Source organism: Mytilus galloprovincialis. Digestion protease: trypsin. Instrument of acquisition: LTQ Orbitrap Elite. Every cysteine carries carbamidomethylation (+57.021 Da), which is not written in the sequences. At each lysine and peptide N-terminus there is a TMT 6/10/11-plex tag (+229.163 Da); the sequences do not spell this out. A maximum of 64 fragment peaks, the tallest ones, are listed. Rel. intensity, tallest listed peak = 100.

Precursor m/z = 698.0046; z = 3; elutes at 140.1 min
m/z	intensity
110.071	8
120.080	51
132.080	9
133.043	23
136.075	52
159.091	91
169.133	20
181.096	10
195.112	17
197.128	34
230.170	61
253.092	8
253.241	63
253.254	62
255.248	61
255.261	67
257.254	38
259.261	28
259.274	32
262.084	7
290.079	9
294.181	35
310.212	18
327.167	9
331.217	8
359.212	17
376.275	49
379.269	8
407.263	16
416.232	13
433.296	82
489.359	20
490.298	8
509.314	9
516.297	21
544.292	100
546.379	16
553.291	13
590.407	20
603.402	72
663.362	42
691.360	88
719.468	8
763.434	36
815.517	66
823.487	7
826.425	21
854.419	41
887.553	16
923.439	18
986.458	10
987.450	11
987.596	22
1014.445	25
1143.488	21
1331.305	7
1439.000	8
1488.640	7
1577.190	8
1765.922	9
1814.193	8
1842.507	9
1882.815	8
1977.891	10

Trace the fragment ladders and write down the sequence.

Precursor: m/z 698.0046; charge: 3+; neutral mass: 2090.992 Da.

The y-ion series, read from the C-terminus, with a start of 19.018 (water plus a proton):
y1 376.275: +357.257 = K(+229.16)
y2 433.296: +57.021 = G
y3 546.379: +113.083 = L/I
y4 603.402: +57.023 = G
y5 763.434: +160.032 = C(+57.02)
Delta mass, final y ion to intact peptide (MH+): 1328.57 = a gap, left open

Start at 1.007 (a proton) and follow the b series from the N-terminus:
b1 359.212: +358.205 = E with the terminal +229.16
b2 416.232: +57.020 = G
b3 544.292: +128.060 = Q
b4 691.360: +147.068 = F
b5 854.419: +163.059 = Y
b6 1014.445: +160.026 = C(+57.02)
b7 1143.488: +129.043 = E

Between the cleavages of b 1143.488 and y 763.434, by the precursor mass: 186.08 = W

Spectrum assigned to EGQFYCEWCGLGK (calc. 2090.996 Da). The mass differences alone cannot distinguish L from I.

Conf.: 99%
Peak annotations: y1 376.275, y2 433.296, y3 546.379, y4 603.402, y5 763.434, b1 359.212, b2 416.232, b3 544.292, b4 691.360, b5 854.419, b6 1014.445, b7 1143.488, a1 331.217, a3 516.297, a4 663.362, a5 826.425, a6 986.458, internal CE-CO 262.084, internal CE 290.079, immonium F 120.080, immonium C(cam) 133.043, immonium Y 136.075, immonium W 159.091, intact tag 230.170